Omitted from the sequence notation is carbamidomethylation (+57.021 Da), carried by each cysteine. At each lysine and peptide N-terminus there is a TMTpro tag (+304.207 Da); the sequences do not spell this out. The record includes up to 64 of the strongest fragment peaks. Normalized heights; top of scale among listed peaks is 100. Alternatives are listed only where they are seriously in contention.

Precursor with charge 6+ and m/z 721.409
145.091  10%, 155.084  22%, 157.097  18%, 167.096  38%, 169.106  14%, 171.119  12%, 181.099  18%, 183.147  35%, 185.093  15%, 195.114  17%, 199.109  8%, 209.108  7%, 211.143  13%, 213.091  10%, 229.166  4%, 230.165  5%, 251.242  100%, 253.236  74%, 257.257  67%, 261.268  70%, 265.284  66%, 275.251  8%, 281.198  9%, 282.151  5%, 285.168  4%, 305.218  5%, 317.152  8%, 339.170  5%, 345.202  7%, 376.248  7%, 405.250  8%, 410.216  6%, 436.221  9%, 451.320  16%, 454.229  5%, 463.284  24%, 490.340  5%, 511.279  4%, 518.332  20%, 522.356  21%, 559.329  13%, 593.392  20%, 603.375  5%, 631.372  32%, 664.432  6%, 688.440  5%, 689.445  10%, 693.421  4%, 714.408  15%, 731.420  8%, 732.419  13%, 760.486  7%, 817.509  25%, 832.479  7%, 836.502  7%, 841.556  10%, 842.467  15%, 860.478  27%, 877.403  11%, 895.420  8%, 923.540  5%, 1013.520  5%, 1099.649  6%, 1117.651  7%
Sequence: ASPATQPPPLLPPSATGPDATVVGSAPTPLLPPSATAAAK
Match probability: 90%
Alternatives: none
PTMs: only the fixed ones | Chemical formula: C183[13C]14H322N44[15N]4O59 | Intensity explained: 25% | From protein: KH domain-containing, RNA-binding, signal transduction-associated protein 1 (Khdrbs1, G3H953) | Position in protein: 57-96 | Protein's organism: Cricetulus griseus | Order not fixed by the main ion series: P3-A4, P7-L31, S34-T36
Peak identities: y1 at 451.320; y2 at 522.356; y3 at 593.392; y4 at 664.432; y7 at 923.540; y9 at 1117.651; y9^2+ at 559.329; b1 at 376.248; b2 at 463.284; b4 at 631.372; b5 at 732.419; b6 at 860.478; y9-H2O at 1099.649; b5-H2O at 714.408; b6-H2O at 842.467; a4 at 603.375; a6 at 832.479; int. PPPL at 405.250; int. PPSAT at 454.229; int. PPPLL at 518.332

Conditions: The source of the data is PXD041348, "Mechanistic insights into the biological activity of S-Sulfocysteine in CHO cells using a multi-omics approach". Sampled organism(s): Cricetulus griseus. The sample: run type: fraction series; strain: CHO-K1 GS; material: cells; extract: tryptic peptides, high pH reversed-phase fraction; fraction: fraction 4. The proteins had been digested by trypsin. Mass spectrometer used: timsTOF Pro.